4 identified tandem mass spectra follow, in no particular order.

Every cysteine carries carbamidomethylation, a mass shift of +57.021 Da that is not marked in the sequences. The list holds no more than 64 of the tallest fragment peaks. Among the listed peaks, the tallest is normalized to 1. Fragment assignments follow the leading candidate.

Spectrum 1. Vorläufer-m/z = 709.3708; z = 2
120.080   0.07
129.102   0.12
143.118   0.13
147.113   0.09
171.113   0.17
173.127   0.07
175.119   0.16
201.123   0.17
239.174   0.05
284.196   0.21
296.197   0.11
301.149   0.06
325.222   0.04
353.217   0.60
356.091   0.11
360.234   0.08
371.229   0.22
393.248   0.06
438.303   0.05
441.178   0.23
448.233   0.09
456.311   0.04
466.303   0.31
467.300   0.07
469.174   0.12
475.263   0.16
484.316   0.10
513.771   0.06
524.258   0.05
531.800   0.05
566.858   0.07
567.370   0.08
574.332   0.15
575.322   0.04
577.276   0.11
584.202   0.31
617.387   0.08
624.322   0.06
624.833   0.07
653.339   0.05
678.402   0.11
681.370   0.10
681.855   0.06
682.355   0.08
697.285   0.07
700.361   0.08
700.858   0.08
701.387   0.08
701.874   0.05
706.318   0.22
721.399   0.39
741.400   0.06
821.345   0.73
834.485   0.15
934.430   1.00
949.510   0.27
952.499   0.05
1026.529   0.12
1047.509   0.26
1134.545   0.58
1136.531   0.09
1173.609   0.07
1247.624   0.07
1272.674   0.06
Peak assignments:
- 175.12: y(1)
- 448.23: y(3)
- 577.28: y(4)
- 706.32: y(5)
- 821.35: y(6)
- 934.43: y(7)
- 1047.51: y(8)
- 524.26: y(8)^2
- 1134.55: y(9)
- 1247.62: y(10)
- 624.32: y(10)^2
- 171.11: b(2)
- 284.20: b(3)
- 371.23: b(4)
- 484.32: b(5)
- 353.22: b(4)-18
- 466.30: b(5)-18
- 952.50: b(9)-18
- 143.12: a(2)
- 700.36: precursor-18^2
- 700.86: precursor-17^2
- 173.13: int. IS-28
- 201.12: int. IS
Best candidate: GIISILDEECIR
Match confidence: 0.99
Formula: C60H104N16O21S | Monoisotopic mass: 1416.7283 Da

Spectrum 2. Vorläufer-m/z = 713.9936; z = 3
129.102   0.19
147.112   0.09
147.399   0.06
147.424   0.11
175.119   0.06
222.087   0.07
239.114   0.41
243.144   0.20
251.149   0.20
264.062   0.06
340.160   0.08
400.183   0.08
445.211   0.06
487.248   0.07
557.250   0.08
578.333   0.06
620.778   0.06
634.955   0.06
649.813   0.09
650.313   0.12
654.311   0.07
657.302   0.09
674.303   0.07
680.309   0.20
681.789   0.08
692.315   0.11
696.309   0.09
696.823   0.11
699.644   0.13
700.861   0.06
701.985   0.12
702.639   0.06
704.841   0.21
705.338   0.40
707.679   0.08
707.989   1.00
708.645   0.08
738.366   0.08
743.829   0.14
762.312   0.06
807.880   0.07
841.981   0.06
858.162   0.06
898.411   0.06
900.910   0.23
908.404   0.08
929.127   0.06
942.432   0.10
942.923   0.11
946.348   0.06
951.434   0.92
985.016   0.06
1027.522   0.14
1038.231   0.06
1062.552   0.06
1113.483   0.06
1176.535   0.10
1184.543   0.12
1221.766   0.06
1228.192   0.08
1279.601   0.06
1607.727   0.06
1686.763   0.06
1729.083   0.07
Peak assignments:
- 175.12: y(1)
- 578.33: y(5)
- 738.37: y(6)
- 1113.48: y(9)
- 557.25: y(9)^2
- 743.83: y(12)^2
- 807.88: y(13)^2
- 900.91: y(15)^2
- 951.43: y(16)^2
- 680.31: y(17)^3
- 239.11: b(2)
- 340.16: b(3)
- 654.31: b(6)
- 942.43: y(16)-18^2
- 942.92: y(16)-17^2
- 707.99: precursor-18^3
Best candidate: THTGEKPFECSQCGKAFR
Match confidence: 0.90
Formula: C90H138N28O29S2 | Monoisotopic mass: 2138.9626 Da

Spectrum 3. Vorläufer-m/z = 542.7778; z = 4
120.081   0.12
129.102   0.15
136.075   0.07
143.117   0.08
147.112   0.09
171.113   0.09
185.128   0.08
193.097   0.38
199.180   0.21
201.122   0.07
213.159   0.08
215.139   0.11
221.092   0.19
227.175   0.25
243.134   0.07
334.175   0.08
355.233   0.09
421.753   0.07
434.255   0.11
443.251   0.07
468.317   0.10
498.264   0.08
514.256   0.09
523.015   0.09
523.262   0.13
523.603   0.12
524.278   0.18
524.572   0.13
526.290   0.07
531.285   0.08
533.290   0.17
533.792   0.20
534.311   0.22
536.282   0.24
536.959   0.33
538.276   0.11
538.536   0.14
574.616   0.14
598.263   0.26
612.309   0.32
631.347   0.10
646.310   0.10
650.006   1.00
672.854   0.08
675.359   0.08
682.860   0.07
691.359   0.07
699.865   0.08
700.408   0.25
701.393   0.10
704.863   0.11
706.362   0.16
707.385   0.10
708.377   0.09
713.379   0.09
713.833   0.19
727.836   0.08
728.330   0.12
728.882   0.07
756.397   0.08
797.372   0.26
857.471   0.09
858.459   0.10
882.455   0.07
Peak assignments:
- 147.11: y(1)
- 598.26: y(9)^2
- 797.37: y(13)^2
- 574.62: y(14)^3
- 612.31: y(15)^3
- 650.01: y(16)^3
- 221.09: b(2)
- 334.18: b(3)
- 129.10: y(1)-18
- 857.47: b(8)-17
- 193.10: a(2)
- 538.28: precursor-18^4
- 120.08: imm. F
- 136.08: imm. Y
Best candidate: GYLIKPTTVTECLHTFCK
Match confidence: 0.90
Formula: C97H154N24O28S2 | Monoisotopic mass: 2167.0806 Da

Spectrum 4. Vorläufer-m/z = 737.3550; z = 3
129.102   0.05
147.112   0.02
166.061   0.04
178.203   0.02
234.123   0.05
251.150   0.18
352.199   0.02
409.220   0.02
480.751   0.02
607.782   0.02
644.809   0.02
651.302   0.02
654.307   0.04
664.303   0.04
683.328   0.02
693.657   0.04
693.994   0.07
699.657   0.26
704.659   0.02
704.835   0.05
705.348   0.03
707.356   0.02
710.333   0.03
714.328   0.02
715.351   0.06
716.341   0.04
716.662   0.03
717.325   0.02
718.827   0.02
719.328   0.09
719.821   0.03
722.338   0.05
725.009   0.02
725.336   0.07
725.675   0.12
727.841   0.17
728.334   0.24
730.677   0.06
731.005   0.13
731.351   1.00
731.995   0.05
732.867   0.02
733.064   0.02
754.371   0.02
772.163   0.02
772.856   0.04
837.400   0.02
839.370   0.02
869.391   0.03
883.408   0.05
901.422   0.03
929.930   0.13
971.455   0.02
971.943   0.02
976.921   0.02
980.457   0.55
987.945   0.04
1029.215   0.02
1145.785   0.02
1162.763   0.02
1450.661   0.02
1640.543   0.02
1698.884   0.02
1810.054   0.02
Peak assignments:
- 754.37: y(6)
- 883.41: y(7)
- 772.86: y(12)^2
- 929.93: y(15)^2
- 980.46: y(16)^2
- 699.66: y(17)^3
- 251.15: b(2)
- 352.20: b(3)
- 409.22: b(4)
- 607.78: b(10)^2
- 901.42: b(15)^2
- 971.46: y(16)-18^2
- 971.94: y(16)-17^2
- 731.35: precursor-18^3
Best candidate: IHTGEKPYQCIECGKSFR
Match confidence: 0.90
Formula: C95H148N28O29S2 | Monoisotopic mass: 2209.0408 Da

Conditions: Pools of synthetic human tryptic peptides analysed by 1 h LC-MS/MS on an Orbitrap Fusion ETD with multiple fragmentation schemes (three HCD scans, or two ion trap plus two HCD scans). Ions fragmented via HCD. No biological sample was used; the peptides were synthesised.